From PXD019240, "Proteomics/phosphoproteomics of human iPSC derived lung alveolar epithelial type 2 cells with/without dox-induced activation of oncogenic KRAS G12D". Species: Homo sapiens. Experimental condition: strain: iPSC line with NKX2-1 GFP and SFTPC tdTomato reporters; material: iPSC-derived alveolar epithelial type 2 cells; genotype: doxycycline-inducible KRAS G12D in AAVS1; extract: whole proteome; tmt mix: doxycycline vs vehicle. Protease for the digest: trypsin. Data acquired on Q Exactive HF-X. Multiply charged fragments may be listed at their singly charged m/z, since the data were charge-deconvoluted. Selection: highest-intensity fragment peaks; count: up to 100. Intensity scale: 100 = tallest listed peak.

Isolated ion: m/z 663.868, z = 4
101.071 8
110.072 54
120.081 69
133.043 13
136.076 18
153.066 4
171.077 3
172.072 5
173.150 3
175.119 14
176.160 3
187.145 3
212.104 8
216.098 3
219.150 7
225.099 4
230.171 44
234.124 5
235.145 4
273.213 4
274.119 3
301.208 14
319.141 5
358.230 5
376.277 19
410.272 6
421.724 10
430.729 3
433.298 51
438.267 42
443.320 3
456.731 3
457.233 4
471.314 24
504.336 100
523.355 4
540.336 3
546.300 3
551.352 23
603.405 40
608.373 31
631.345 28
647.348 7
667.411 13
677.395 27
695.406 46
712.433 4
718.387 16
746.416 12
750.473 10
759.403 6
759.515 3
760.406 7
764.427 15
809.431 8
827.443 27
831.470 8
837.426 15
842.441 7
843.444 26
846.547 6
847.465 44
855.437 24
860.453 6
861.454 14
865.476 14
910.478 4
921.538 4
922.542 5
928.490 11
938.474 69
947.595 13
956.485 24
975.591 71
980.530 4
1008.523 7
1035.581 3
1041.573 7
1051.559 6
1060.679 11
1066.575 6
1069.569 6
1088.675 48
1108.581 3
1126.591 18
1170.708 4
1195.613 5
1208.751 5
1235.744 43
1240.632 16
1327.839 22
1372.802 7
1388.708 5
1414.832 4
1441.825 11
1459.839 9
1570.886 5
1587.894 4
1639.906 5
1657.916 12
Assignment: [+229.1629]-K[+229.1629]ATSEIFHSQSFLATGSNLR
P(correct): 90%
Competing matches: [+229.1629]-AK[+229.1629]TSEIFHSQSFLATGSNLR 5%
The peaks leave doubt about the order of one residue pair.
Modifications: a TMT 6/10/11-plex tag on the N-terminus and a TMT 6/10/11-plex tag on K1
Backbone bonds with an ion: 13 of 19
Taxon: Homo sapiens
Order taken from the database: K1-T3, S11-F12, G16-L19
Interpreted peaks under the best match:
y(1): 175.119
y(5): 546.300
y(6): 647.348
y(7): 718.387
y(8): 831.470
b(3): 759.515
b(4): 846.547
b(5): 975.591
b(6): 1088.675
b(7): 1235.744
b(8): 1372.802
b(9): 1459.839
b(10): 1587.894
y(17)-H2O 2+: 938.474
b(9)-H2O: 1441.825
a(5): 947.595
a(6): 1060.679
immonium Q: 101.071
immonium H: 110.072
immonium F: 120.081
cleaved tag: 230.171